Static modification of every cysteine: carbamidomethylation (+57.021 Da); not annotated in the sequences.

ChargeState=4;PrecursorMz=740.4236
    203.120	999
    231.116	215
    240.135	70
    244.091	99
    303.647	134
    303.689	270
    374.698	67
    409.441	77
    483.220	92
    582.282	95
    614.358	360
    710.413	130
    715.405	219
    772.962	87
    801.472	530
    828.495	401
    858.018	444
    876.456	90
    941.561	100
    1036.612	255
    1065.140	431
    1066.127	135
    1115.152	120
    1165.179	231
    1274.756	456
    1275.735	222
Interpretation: MVGGEGVTVGPFLLGAAKPVHILTPAATVR
Probability correct: 90%
Matched intensity: 79% | Precursor neutral mass: 2957.665 Da
Identified fragments: a2+ = 203.120, b2+ = 231.116, int. PAA = 240.135, int. GGE = 244.091, y6+ = 614.358, y21+++ = 710.413, y7+ = 715.405, y15++ = 772.962, y16++ = 801.472, y8+ = 828.495, y17++ = 858.018, y9+ = 941.561, y20++ = 1036.612, y21++ = 1065.140, y23++ = 1165.179, y12+ = 1274.756

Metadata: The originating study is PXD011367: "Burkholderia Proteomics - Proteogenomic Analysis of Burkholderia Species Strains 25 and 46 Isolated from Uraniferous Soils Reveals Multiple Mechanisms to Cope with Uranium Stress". The analysed material came from Burkholderia sp. H5.7(2011). Two Burkholderia strains isolated from uranium-contaminated soil were grown in microcosms with or without uranyl nitrate to study how they cope with uranium stress. Cell proteomes from treated and untreated cultures at day 1, the time of maximum uranium depletion, were compared by label-free shotgun proteomics alongside genome sequencing. Sample details: strain: SRS-46; genome: SAMN08567954; material: cells; treatment: uranyl nitrate; dose: 1000 µM uranium; time: 1 day; medium: 4 M medium with 0.04% yeast extract. The peptides result from digestion with trypsin. The measurements were made on Q Exactive.